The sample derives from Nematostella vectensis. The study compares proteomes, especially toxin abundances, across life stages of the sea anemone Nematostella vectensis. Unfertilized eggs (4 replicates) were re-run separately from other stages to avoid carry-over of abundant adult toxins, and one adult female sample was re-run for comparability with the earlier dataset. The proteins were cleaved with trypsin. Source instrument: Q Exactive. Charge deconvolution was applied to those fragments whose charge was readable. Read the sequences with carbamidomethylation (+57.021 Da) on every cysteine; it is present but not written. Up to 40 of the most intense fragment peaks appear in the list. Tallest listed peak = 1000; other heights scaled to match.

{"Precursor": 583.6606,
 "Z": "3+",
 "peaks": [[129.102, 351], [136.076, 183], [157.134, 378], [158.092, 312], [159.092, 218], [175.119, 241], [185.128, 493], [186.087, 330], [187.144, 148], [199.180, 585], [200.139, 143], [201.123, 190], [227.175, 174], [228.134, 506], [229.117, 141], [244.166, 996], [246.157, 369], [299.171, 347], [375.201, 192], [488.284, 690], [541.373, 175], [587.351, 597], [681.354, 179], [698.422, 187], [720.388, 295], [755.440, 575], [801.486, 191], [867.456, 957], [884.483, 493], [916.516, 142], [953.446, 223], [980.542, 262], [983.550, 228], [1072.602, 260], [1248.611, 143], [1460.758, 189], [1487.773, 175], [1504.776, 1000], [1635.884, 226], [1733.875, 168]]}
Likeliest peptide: LLQQGHGVDTLVLEAR [0.99]
Modified residues: none | Calculated mass: 1747.9581 Da | Backbone bonds with an ion: 10 of 15 | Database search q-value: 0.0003 | Taxon: Nematostella vectensis | Measured neutral mass: 1747.960 Da | Stretches of unproven order: Q3-H6, G7-V8, T10-L11
Annotation: y_1-NH3 (158.092), y_1 (175.119), a_2 (199.180), b_2 (227.175), y_2 (246.157), y_3 (375.201), y_4 (488.284), y_5 (587.351), y_7 (801.486), y_8 (916.516), y_10 (1072.602), y_14-H2O (1504.776), y_15 (1635.884)